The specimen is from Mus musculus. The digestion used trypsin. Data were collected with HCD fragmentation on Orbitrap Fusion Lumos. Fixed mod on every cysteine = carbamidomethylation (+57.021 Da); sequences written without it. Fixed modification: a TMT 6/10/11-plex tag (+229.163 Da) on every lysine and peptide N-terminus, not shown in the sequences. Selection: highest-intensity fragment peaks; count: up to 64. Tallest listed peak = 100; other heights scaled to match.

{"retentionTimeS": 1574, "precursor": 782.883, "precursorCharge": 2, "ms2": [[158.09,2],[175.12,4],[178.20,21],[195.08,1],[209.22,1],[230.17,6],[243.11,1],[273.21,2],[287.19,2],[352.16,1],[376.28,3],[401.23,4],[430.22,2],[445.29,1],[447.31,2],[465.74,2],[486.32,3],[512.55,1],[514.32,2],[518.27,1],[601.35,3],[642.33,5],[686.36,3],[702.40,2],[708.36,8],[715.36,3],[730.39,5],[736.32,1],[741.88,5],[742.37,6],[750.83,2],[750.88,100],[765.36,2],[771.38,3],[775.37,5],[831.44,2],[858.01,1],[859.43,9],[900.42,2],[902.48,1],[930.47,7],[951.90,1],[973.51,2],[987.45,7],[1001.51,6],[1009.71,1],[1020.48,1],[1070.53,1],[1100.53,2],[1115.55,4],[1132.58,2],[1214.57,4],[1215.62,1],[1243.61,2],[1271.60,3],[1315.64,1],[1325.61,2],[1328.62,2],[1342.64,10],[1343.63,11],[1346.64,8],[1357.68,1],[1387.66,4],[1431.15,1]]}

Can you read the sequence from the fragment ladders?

The precursor ion at m/z 782.883 carries charge 2+, so its neutral mass is 1563.751 Da.

b series, read from the N-terminus, starting from a proton (1.007):
b1 287.19: +286.18 = G with the terminal +229.16
b2 401.23: +114.04 = N
b3 514.32: +113.09 = L/I
b4 601.35: +87.03 = S
b5 730.39: +129.04 = E
b6 859.43: +129.04 = E
b7 930.47: +71.04 = A
b8 1001.51: +71.04 = A
b9 1115.55: +114.04 = N
b10 1243.61: +128.06 = Q
Difference between MH+ less water and the last b ion: 303.14 = a gap that could be M(+15.99) + R

What the steps support is GNLSEEAANQ[gap 303.14]; they leave the rest open. L stands for leucine or isoleucine, which have the same mass.

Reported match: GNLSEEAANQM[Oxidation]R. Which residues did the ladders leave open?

M[Oxidation]R weighs 303.137, for the gap of 303.14.
Peptide mass: 1563.751 Da (calculated).

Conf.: near certain
Peak annotations: 158.09 y1-NH3; 175.12 y1; 230.17 cleaved tag; 287.19 b1; 401.23 b2; 486.32 a3; 514.32 b3; 601.35 b4; 642.33 y6-CH4SO; 702.40 a5; 730.39 b5; 750.88 parent-CH4SO++; 771.38 y7-CH4SO; 831.44 a6; 859.43 b6; 900.42 y8-CH4SO; 902.48 a7; 930.47 b7; 973.51 a8; 987.45 y9-CH4SO; 1001.51 b8; 1100.53 y10-CH4SO; 1115.55 b9; 1214.57 y11-CH4SO; 1215.62 a10; 1243.61 b10